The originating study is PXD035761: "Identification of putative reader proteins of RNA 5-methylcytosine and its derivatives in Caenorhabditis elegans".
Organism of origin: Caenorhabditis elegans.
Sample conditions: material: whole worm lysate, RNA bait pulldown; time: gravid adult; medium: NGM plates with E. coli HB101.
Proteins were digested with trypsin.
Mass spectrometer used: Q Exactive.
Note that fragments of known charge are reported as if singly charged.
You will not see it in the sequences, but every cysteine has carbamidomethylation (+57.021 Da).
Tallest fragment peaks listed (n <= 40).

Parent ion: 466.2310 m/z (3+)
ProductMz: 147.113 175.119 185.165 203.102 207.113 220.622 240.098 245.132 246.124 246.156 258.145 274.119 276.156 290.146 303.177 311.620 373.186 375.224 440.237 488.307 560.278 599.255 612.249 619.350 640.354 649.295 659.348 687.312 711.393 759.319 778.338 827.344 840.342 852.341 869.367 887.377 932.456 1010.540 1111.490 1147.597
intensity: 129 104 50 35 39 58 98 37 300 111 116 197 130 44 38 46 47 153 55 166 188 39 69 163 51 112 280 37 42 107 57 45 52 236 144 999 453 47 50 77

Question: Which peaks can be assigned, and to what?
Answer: y1 147.113, y2-H2O 258.145, y2 276.156, y3 375.224, y4 488.307, y5 619.350, b6 649.295, b7 778.338

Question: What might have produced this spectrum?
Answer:
1. KSFGNDEMLVEK (very strong, 99%)

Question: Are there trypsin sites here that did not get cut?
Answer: Total missed: 1 (after K1).

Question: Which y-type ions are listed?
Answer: y1, y2, y3, y4 and y5.

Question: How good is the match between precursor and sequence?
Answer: Theory gives m/z 466.2307; the error is then +0.5 ppm.